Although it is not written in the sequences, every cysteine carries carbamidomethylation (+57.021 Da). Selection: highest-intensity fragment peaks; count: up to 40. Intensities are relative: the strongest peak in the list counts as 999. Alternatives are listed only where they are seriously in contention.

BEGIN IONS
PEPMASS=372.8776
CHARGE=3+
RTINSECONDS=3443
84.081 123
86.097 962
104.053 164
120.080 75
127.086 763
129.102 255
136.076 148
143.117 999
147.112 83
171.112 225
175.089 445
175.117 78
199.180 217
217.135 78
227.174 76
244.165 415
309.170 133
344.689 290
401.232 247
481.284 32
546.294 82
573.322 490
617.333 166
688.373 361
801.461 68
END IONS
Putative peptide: AMILAAGKGER (confidence 99%)
Formula: C47H85N15O14S
Theoretical neutral mass: 1115.6121 Da
Explained intensity: 49%
Bonds covered: 5 of 10
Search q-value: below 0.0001
Measured neutral mass: 1115.611 Da
Residues whose order the peaks leave open: A1-I3, G7-E10
Peak identities: 84.081 -> Imm-K-NH3 | 86.097 -> Imm-L/I | 104.053 -> Imm-M | 175.089 -> a2 | 175.117 -> y1 | 199.180 -> internal IL-CO | 227.174 -> internal IL | 309.170 -> y6++ | 344.689 -> y7++ | 401.232 -> y8++ | 546.294 -> y5 | 617.333 -> y6 | 688.373 -> y7 | 801.461 -> y8

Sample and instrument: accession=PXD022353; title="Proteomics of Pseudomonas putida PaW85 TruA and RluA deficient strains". This one is from Pseudomonas putida KT2440. Sample conditions: strain: PaW85 (KT2440 isogenic); material: whole cells; genotype: rluA deletion; medium: M9 glucose + casamino acids; time: mid-log phase. Digestion protease: trypsin. These spectra were measured on LTQ Orbitrap XL.